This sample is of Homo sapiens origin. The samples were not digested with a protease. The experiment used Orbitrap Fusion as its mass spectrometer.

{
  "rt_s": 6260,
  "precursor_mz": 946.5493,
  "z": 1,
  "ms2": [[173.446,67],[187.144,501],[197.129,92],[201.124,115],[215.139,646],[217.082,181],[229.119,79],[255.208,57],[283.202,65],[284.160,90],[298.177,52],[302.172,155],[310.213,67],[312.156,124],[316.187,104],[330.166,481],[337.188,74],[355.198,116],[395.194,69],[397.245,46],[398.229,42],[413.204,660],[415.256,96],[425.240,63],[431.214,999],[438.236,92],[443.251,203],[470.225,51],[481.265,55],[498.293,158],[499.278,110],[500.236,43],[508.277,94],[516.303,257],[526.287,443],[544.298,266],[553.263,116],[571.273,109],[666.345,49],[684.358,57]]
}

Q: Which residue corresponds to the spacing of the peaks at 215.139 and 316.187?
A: A gap of 101.048 fits threonine (T), residue mass 101.048.

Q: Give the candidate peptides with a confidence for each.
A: TITDIISAL, firm

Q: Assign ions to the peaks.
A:
187.14 → a2
201.12 → int. IS
215.14 → b2
217.08 → int. TD
229.12 → int. DI
312.16 → int. ITD-18
316.19 → b3
330.17 → int. ITD
413.20 → b4-18
431.21 → b4
443.25 → int. ITDI
516.30 → a5
526.29 → b5-18
544.30 → b5